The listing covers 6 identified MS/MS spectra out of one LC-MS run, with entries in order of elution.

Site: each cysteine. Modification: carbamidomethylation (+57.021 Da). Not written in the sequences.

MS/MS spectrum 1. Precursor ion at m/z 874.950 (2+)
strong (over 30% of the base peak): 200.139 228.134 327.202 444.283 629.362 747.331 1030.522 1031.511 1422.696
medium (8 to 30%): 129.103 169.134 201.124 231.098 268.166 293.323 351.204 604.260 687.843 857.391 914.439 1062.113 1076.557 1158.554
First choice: NLVTYQTDANGQPVTK [0.90]
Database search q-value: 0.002
Interpreted peaks: 129.103 is y_1-H2O, 200.139 is a_2, 201.124 is internal VT, 228.134 is b_2, 327.202 is b_3, 444.283 is y_4, 629.362 is y_6, 1030.522 is y_10, 1422.696 is y_13

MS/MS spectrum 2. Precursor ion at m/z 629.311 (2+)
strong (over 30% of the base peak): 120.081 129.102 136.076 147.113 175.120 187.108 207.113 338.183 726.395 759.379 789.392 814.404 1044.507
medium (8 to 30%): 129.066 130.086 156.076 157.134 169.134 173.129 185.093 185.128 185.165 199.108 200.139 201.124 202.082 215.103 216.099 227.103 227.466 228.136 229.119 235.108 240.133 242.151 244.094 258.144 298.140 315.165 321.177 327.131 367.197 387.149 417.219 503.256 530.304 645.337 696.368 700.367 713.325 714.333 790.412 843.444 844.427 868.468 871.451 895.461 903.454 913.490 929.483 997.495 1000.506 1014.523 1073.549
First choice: GDATVNYGLGYK [0.99]
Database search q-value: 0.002
Interpreted peaks: 129.102 is y_1-H2O, 130.086 is y_1-NH3, 136.076 is Y immonium, 147.113 is y_1, 216.099 is a_3, 228.136 is internal GLG, 244.094 is b_3, 315.165 is internal TVN, 327.131 is b_4-H2O, 367.197 is y_3, 700.367 is y_6, 814.404 is y_7, 913.490 is y_8, 997.495 is y_9-NH3, 1014.523 is y_9

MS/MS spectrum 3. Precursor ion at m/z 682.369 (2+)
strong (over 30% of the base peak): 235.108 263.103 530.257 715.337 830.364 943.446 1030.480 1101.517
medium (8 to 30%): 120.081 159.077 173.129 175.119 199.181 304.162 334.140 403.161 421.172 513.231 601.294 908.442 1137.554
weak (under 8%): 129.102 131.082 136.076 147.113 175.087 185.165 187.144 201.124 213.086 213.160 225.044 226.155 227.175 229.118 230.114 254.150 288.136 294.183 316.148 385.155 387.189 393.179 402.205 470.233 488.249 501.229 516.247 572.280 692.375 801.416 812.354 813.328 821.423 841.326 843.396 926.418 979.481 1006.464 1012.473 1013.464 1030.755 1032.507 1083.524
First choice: IISAASEGGANVFK [0.90]
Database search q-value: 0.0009
Interpreted peaks: 120.081 is F immonium, 129.102 is y_1-H2O, 147.113 is y_1, 199.181 is a_2, 227.175 is b_2, 294.183 is y_2, 402.205 is y_8-H2O 2+, 692.375 is y_7, 821.423 is y_8, 908.442 is y_9, 979.481 is y_10, 1032.507 is y_11-H2O, 1137.554 is y_12
Likely also present: DFASIDNAPEER/2 at m/z 682.31, with 175.119 is y_1, 263.103 is b_2, 304.162 is y_2, 334.140 is b_3, 421.172 is b_4, 530.257 is y_4, 601.294 is y_5, 715.337 is y_6, 830.364 is y_7, 943.446 is y_8, 1030.480 is y_9, 1101.517 is y_10

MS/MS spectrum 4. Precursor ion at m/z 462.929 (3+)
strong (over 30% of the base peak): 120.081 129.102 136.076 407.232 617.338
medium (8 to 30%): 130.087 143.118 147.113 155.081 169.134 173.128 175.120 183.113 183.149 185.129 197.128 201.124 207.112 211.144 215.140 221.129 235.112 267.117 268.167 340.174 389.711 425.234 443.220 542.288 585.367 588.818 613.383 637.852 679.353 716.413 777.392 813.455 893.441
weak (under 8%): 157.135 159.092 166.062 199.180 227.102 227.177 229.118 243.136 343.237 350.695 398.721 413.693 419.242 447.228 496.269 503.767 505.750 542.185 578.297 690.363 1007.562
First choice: LPGLIDVHVHMR [0.99]
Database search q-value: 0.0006
Interpreted peaks: 175.120 is y_1, 183.149 is a_2, 211.144 is b_2, 268.167 is b_3, 340.174 is y_5 2+, 389.711 is y_6 2+, 425.234 is y_11 3+, 443.220 is y_3, 447.228 is y_7 2+, 503.767 is y_8 2+, 542.288 is y_4, 588.818 is y_10 2+, 679.353 is y_5, 893.441 is y_7

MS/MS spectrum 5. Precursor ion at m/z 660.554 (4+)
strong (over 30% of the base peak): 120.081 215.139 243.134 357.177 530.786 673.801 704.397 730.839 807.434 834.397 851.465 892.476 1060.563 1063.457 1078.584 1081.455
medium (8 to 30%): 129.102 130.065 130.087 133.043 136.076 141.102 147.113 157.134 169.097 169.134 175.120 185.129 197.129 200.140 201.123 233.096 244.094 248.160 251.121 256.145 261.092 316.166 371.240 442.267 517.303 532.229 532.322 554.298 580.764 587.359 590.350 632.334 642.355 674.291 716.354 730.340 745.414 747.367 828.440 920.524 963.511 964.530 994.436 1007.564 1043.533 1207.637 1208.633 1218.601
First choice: TTFFHHEYPWIVSCSDDQTIR [0.99]
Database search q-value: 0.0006
Interpreted peaks: 120.081 is F immonium, 133.043 is C(cam) immonium, 136.076 is Y immonium, 175.120 is y_1, 371.240 is y_3-H2O, 517.303 is y_4, 532.229 is b_8 2+, 580.764 is b_9 2+, 632.334 is y_5, 673.801 is b_10 2+, 730.340 is b_11 2+, 730.839 is b_11 2+ isotope, 747.367 is y_6, 834.397 is y_7, 994.436 is y_8, 1063.457 is b_8, 1081.455 is y_9

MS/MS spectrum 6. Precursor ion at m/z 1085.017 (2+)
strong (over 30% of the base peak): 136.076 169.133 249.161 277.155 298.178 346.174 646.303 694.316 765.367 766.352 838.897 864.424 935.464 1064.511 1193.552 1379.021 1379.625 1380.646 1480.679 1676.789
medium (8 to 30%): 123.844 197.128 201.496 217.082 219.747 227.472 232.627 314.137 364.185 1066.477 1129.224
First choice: LYSEPVTWEEAVATCSAQK [0.99]
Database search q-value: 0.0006
Interpreted peaks: 136.076 is Y immonium, 169.133 is internal PV-CO, 197.128 is internal PV, 217.082 is internal SE, 249.161 is a_2, 277.155 is b_2, 298.178 is internal PVT, 314.137 is internal SEP, 346.174 is b_3-H2O, 364.185 is b_3, 694.316 is y_6, 765.367 is y_7, 838.897 is y_15 2+, 864.424 is y_8, 935.464 is y_9, 1064.511 is y_10, 1193.552 is y_11, 1379.625 is y_12, 1480.679 is y_13, 1676.789 is y_15

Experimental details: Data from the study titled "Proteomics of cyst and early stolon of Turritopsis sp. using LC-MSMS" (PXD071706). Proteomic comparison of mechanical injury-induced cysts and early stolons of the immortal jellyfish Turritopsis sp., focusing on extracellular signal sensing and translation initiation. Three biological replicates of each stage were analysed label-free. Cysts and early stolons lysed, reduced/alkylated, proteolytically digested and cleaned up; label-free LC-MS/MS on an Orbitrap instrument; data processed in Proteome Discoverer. Conditions of this sample: organism: Turritopsis sp; material: early stolon; treatment: mechanical injury. Digestion: trypsin. Mass spectrometer LTQ Orbitrap, fragmentation HCD.